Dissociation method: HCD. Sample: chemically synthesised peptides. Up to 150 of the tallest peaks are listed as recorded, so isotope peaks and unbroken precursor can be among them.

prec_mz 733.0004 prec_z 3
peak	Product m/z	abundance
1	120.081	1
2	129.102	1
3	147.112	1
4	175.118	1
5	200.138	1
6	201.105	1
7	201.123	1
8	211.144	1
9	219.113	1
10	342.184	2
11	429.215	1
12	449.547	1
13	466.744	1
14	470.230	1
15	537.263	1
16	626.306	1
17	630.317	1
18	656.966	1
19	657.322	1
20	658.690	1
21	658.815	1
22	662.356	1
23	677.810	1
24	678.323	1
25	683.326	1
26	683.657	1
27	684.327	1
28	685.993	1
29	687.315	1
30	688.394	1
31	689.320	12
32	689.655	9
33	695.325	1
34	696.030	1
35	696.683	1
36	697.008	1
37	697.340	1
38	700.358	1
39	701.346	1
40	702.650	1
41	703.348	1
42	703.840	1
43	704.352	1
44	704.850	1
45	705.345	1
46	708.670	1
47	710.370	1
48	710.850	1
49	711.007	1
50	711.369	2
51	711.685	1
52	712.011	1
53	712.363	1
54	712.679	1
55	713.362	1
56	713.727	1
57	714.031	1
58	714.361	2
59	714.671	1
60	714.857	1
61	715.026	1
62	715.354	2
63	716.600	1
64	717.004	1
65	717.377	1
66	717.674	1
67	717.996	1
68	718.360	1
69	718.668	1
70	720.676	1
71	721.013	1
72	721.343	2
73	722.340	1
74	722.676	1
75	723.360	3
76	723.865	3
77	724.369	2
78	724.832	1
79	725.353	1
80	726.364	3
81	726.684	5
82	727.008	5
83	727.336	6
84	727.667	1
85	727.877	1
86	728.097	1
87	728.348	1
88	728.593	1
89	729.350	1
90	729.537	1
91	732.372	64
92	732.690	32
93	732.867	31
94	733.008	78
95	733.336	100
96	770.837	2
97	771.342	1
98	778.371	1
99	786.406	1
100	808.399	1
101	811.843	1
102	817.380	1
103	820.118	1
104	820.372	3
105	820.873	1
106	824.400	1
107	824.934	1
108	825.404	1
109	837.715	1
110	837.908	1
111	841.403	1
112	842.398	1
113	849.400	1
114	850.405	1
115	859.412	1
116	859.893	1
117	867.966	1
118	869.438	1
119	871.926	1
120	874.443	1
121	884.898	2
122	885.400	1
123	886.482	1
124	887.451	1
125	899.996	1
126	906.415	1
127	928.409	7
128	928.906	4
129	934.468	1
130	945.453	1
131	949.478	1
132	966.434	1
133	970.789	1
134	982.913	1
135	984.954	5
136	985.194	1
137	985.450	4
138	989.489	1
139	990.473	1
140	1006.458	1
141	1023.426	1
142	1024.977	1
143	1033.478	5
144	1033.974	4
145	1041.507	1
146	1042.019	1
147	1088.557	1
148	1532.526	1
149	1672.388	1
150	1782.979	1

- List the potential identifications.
  MPLSEVC(cam)EGFDEEGRNISK [very strong, 99%]

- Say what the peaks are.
  120.081 [Imm-F], 129.102 [y1-H2O], 147.112 [y1], 201.105 [a2], 342.184 [b3], 429.215 [b4], 466.744 [y8++], 626.306 [y11++], 656.966 [y17+++], 657.322 [b6], 689.320 [y18+++], 689.655 [y18+++ isotope], 770.837 [y13++], 771.342 [y13++ isotope], 786.406 [y7-NH3], 820.372 [y14++], 820.873 [y14++ isotope], 884.898 [y15++], 885.400 [y15++ isotope], 928.409 [y16++], 928.906 [y16++ isotope], 984.954 [y17++], 985.450 [y17++ isotope], 1033.478 [y18++], 1033.974 [y18++ isotope]